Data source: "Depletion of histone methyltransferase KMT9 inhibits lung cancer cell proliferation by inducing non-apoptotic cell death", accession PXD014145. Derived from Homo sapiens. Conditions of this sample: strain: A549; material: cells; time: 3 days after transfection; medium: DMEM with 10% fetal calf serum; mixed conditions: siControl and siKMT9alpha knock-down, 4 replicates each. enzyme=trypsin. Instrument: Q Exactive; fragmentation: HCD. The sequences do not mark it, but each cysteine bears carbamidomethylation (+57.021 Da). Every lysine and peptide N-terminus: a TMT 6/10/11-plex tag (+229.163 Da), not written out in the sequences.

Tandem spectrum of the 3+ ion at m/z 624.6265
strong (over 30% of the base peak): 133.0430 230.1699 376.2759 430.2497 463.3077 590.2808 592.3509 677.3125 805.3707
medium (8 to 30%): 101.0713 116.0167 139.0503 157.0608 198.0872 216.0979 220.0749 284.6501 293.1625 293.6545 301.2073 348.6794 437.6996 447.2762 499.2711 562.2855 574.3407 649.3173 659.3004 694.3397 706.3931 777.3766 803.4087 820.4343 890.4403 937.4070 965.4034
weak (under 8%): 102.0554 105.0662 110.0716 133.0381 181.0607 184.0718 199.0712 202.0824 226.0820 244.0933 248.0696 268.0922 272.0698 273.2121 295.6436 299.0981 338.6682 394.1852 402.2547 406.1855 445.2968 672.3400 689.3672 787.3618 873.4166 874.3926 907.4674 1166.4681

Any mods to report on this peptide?
No reportable modification.

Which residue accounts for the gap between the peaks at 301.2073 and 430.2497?
Subtraction gives 129.0424, which matches the residue mass of glutamate (E) (129.0426).

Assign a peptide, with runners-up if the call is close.
AECSQCSNNESK (prob. 99%)

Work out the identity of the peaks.
376.2759 y1; 463.3077 y2; 592.3509 y3; 706.3931 y4; 820.4343 y5; 907.4674 y6; 301.2073 b1; 430.2497 b2; 590.2808 b3; 677.3125 b4; 805.3707 b5; 965.4034 b6; 1166.4681 b8; 445.2968 y2-H2O; 574.3407 y3-H2O; 689.3672 y4-NH3; 803.4087 y5-NH3; 890.4403 y6-NH3; 659.3004 b4-H2O; 787.3618 b5-H2O; 273.2121 a1; 402.2547 a2; 562.2855 a3; 649.3173 a4; 777.3766 a5; 937.4070 a6; 184.0718 int(SN-H2O); 198.0872 int(SQ-H2O); 202.0824 int(SN); 216.0979 int(SQ); 220.0749 int(CS-CO); 226.0820 int(NE-H2O); 244.0933 int(NE); 248.0696 int(CS); 101.0713 Imm-Q; 102.0554 Imm-E; 133.0430 Imm-C(cam); 230.1699 whole tag

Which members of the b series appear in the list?
b1, b2, b3, b4, b5, b6 and b8.

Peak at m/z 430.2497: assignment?
Identity of m/z 430.2497: b2 - the first 2 residues (AE), charge 1+.

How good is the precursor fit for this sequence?
Calc. m/z 624.6258, error +1.2 ppm.